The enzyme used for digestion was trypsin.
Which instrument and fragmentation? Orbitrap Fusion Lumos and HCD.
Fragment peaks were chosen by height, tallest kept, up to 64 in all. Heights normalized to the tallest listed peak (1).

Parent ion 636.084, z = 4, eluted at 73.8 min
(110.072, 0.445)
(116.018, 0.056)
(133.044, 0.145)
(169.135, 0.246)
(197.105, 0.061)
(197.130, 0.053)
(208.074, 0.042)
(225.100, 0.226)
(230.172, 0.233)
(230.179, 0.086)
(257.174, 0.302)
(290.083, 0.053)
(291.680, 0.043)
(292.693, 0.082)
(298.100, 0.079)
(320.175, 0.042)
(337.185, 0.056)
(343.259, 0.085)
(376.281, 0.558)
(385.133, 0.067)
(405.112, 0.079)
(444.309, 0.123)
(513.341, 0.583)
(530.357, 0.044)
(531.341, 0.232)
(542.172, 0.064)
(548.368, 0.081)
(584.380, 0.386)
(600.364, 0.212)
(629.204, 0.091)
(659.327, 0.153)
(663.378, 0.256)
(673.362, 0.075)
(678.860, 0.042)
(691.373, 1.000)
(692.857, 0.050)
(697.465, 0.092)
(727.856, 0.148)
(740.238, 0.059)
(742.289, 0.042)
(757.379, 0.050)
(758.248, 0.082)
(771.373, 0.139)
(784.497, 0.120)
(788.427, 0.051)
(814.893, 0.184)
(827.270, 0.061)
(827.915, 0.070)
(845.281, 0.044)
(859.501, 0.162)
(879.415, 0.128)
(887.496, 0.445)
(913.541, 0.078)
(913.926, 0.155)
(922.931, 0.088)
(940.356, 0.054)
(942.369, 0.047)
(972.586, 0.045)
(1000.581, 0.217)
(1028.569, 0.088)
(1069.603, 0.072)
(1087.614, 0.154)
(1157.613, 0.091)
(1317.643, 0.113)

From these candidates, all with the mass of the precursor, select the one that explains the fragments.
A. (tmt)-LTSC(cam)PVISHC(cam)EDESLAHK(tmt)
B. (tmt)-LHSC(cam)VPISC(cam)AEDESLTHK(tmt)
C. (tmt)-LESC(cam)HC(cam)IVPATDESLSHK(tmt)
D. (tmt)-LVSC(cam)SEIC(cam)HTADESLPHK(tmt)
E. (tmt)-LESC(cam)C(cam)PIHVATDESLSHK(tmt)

(tmt)-LTSC(cam)PVISHC(cam)EDESLAHK(tmt), labeled A. Matches (b and y ions) = 28 for A, 4 for B, 5 for C, 4 for D and 5 for E.

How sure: 99%
Labelled peaks: 376.281 -> y1 +K(tmt), 513.341 -> y2 +H, 257.174 -> y2++, 584.380 -> y3 +A, 292.693 -> y3++, 697.465 -> y4 +L, 784.497 -> y5 +S, 913.541 -> y6 +E, 1028.569 -> y7 +D, 1157.613 -> y8 +E, 1317.643 -> y9 +C(cam), 659.327 -> y9++, 727.856 -> y10++ +H, 771.373 -> y11++ +S, 827.915 -> y12++ +I, 343.259 -> b1 +(tmt)-L, 444.309 -> b2 +T, 531.341 -> b3 +S, 691.373 -> b4 +C(cam), 788.427 -> b5 +P, 887.496 -> b6 +V, 1000.581 -> b7 +I, 1087.614 -> b8 +S, 692.857 -> b10++ +HC(cam), 757.379 -> b11++ +E, 814.893 -> b12++ +D, 879.415 -> b13++ +E, 922.931 -> b14++ +S, 673.362 -> b4-H2O, 1069.603 -> b8-H2O, 913.926 -> b14-H2O++, 663.378 -> a4, 859.501 -> a6, 972.586 -> a7, 169.135 -> int(PV-CO), 197.105 -> int(SH-CO), 197.130 -> int(PV), 225.100 -> int(SH), 290.083 -> int(C(cam)E), 298.100 -> int(HC(cam)), 385.133 -> int(SHC(cam)), 405.112 -> int(C(cam)ED), 542.172 -> int(HC(cam)ED), 110.072 -> Imm-H, 133.044 -> Imm-C(cam), 230.172 -> whole tag